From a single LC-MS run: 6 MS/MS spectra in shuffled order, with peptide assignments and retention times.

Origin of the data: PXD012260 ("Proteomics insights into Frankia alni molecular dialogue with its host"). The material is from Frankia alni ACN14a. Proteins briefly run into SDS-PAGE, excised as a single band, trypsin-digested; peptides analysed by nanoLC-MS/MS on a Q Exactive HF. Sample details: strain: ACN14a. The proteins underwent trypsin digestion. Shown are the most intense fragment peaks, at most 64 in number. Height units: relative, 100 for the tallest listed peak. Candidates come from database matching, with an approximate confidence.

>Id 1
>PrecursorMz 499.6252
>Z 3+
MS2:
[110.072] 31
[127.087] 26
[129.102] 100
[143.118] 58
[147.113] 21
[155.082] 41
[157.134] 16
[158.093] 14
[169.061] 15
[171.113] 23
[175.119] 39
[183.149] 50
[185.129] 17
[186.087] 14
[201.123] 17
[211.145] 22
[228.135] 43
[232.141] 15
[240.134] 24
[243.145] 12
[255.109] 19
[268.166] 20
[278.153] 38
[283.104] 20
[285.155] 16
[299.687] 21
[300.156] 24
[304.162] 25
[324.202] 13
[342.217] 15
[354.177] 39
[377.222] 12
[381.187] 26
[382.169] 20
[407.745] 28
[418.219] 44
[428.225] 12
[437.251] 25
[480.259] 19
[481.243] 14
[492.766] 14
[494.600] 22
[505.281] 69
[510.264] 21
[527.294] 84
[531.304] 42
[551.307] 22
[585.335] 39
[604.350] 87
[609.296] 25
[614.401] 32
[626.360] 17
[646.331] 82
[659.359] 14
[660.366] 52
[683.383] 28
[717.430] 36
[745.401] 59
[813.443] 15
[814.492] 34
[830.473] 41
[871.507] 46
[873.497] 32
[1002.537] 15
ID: GGKVNAVGPLVGAVMK, 99%
Fragment ions: 129.102 = y1-H2O+; 147.113 = y1+; 228.135 = internal-AVG; 243.145 = b3+; 268.166 = internal-GPL; 278.153 = y2+; 285.155 = internal-VNA; 324.202 = b4-H2O+; 342.217 = b4+; 377.222 = y3+; 407.745 = y8++; 505.281 = y5+; 510.264 = b6-NH3+; 527.294 = b6+; 604.350 = y6+; 626.360 = b7+; 683.383 = b8+; 717.430 = y7+; 814.492 = y8+; 871.507 = y9+
Another precursor seems to contribute: QGGGVVEKVDIWGR, charge 3, m/z 500.60; its peaks: 175.119 = y1+; 186.087 = b2+; 232.141 = y2+; 418.219 = y3+; 531.304 = y4+; 646.331 = y5+; 745.401 = y6+; 873.497 = y7+; 1002.537 = y8+
RT (min): 40.8

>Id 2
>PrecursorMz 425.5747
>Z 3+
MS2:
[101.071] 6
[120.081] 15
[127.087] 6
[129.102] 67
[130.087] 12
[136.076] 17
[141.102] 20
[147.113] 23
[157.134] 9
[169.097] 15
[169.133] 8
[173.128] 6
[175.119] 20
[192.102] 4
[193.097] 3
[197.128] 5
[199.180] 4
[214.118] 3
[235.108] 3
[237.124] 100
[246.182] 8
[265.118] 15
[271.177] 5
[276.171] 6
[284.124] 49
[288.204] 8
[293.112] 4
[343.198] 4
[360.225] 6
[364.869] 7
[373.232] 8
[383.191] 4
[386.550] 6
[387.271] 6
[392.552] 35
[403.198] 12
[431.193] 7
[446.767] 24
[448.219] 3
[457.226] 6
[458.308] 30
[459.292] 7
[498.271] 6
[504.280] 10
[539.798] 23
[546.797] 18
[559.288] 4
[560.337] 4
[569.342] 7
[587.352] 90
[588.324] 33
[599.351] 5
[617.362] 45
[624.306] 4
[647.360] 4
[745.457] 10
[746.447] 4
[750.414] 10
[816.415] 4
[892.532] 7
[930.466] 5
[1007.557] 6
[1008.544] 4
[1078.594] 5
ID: VPADFKGTVNVK, 99%
Fragment ions: 120.081 = imm F; 129.102 = y1-H2O+; 130.087 = y1-NH3+; 147.113 = y1+; 169.133 = a2+; 197.128 = b2+; 246.182 = y2+; 284.124 = internal-PAD; 343.198 = y3-NH3+; 360.225 = y3+; 373.232 = y7++; 383.191 = b4+; 392.552 = y11+++; 431.193 = internal-PADF; 446.767 = y8++; 448.219 = internal-DFKG; 459.292 = y4+; 504.280 = y9++; 539.798 = y10++; 559.288 = internal-PADFK; 560.337 = y5+; 588.324 = y11++; 599.351 = y6-H2O+; 617.362 = y6+; 745.457 = y7+; 892.532 = y8+; 1007.557 = y9+; 1078.594 = y10+
RT (min): 26.2

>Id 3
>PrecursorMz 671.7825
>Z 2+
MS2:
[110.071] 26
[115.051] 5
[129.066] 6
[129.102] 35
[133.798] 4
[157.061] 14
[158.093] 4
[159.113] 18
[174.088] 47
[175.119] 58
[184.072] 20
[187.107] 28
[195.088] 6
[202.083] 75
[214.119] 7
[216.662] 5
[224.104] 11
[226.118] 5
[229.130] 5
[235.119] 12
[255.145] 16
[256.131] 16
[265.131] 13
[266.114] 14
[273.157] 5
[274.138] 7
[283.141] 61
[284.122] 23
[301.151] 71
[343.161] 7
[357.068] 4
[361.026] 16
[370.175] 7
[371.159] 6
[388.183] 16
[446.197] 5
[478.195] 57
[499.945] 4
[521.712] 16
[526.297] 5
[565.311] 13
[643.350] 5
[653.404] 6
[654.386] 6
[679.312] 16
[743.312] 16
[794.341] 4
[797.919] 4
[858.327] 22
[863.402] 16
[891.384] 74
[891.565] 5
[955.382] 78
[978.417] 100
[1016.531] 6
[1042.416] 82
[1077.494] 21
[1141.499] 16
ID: NSVSPDEM[Oxidation]YER, 99%
Fragment ions: 158.093 = y1-NH3+; 159.113 = internal-SV-CO; 174.088 = a2+; 175.119 = y1+; 184.072 = b2-H2O+; 187.107 = internal-SV; 202.083 = b2+; 256.131 = internal-SVS-H2O; 273.157 = a3+; 274.138 = internal-SVS; 283.141 = b3-H2O+; 284.122 = b3-NH3+; 301.151 = b3+; 370.175 = b4-H2O+; 371.159 = b4-NH3+; 388.183 = b4+; 446.197 = y7-CH4SO++; 478.195 = y7++; 521.712 = y8++; 858.327 = y6+; 891.384 = y7-CH4SO+; 955.382 = y7+; 978.417 = y8-CH4SO+; 1042.416 = y8+
RT (min): 19.7

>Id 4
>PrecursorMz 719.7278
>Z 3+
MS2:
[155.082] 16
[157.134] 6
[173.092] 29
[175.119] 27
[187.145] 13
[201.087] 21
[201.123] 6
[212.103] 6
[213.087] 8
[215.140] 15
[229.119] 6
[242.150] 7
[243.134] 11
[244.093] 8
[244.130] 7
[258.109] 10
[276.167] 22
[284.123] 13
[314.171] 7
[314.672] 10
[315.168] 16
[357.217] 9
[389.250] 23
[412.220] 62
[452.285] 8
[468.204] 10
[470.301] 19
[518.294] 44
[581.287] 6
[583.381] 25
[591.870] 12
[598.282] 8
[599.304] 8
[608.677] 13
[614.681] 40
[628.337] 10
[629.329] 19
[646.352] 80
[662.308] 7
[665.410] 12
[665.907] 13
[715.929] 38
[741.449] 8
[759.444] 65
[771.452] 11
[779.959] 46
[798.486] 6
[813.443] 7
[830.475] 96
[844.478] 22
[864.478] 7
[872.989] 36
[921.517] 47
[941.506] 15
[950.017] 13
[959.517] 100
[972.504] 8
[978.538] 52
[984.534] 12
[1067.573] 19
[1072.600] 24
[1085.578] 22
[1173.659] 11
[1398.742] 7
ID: LDKLIGTGGETLEALQELTR, 99%
Fragment ions: 173.092 = internal-EA-CO; 175.119 = y1+; 187.145 = internal-TL-CO; 201.087 = internal-EA; 201.123 = a2+; 215.140 = internal-TL; 229.119 = b2+; 242.150 = internal-LQ; 243.134 = internal-LE; 244.093 = internal-GGE; 244.130 = internal-DK; 258.109 = internal-QE; 276.167 = y2+; 314.171 = internal-LEA; 314.672 = y5-H2O++; 315.168 = y5-NH3++; 357.217 = b3+; 389.250 = y3+; 452.285 = b4-H2O+; 470.301 = b4+; 518.294 = y4+; 583.381 = b5+; 628.337 = y5-H2O+; 629.329 = y5-NH3+; 646.352 = y5+; 741.449 = b7+; 759.444 = y6+; 798.486 = b8+; 813.443 = y7-NH3+; 830.475 = y7+; 941.506 = b18++; 959.517 = y8+; 984.534 = b10+; 1067.573 = b11-H2O+; 1072.600 = y9+; 1085.578 = b11+; 1173.659 = y10+; 1398.742 = b14+
RT (min): 55.7

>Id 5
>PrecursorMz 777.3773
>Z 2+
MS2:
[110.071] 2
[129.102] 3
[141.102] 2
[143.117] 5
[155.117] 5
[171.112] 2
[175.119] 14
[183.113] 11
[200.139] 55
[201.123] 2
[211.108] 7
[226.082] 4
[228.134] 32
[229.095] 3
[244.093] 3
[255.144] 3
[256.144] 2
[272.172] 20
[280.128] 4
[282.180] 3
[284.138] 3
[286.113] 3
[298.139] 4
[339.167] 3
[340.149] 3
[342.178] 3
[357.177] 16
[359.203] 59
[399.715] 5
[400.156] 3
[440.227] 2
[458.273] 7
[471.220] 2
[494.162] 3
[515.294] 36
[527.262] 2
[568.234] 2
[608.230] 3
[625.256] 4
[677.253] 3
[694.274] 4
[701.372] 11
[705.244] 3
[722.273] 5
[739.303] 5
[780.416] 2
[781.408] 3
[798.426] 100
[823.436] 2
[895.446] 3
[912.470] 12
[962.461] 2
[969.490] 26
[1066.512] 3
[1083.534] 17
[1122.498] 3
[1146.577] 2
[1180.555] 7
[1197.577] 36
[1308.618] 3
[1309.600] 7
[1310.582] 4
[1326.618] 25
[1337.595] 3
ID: NLENNGNPWGVSPR, 99%
Fragment ions: 175.119 = y1+; 200.139 = a2+; 211.108 = b2-NH3+; 226.082 = internal-EN-H2O; 228.134 = b2+; 229.095 = internal-NN; 244.093 = internal-EN; 255.144 = y2-NH3+; 256.144 = internal-PW-CO; 272.172 = y2+; 284.138 = internal-PW; 286.113 = internal-NNG; 339.167 = b3-H2O+; 340.149 = b3-NH3+; 342.178 = y3-NH3+; 357.177 = b3+; 359.203 = y3+; 399.715 = y7++; 400.156 = internal-NNGN; 440.227 = internal-PWGV; 458.273 = y4+; 471.220 = b4+; 515.294 = y5+; 527.262 = internal-PWGVS; 568.234 = b5-NH3+; 625.256 = b6-NH3+; 701.372 = y6+; 739.303 = b7-NH3+; 780.416 = y7-H2O+; 798.426 = y7+; 895.446 = y8-NH3+; 912.470 = y8+; 969.490 = y9+; 1066.512 = y10-NH3+; 1083.534 = y10+; 1180.555 = y11-NH3+; 1197.577 = y11+; 1308.618 = y12-H2O+; 1309.600 = y12-NH3+; 1326.618 = y12+
RT (min): 39.1

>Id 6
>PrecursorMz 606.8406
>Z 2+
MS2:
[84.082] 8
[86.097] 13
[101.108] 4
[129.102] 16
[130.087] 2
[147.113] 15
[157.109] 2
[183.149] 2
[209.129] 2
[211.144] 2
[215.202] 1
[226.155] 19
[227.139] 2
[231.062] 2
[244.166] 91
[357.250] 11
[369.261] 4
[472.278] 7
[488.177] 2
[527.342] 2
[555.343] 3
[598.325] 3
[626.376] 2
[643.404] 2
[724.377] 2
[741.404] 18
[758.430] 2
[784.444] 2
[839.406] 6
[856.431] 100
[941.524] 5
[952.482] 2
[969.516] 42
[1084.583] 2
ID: RIVWADDLPK, 99%
Fragment ions: 84.082 = imm K-NH3; 86.097 = imm L/I; 101.108 = imm K; 129.102 = y1-H2O+; 130.087 = y1-NH3+; 147.113 = y1+; 183.149 = internal-LP-CO; 211.144 = internal-LP; 226.155 = y2-H2O+; 227.139 = y2-NH3+; 231.062 = internal-DD; 244.166 = y2+; 357.250 = y3+; 369.261 = b3+; 472.278 = y4+; 488.177 = internal-WADD; 527.342 = a4+; 555.343 = b4+; 598.325 = precursor-NH3++; 626.376 = b5+; 724.377 = b6-NH3+; 741.404 = b6+; 839.406 = b7-NH3+; 856.431 = b7+; 941.524 = a8+; 952.482 = b8-NH3+; 969.516 = b8+
RT (min): 40.0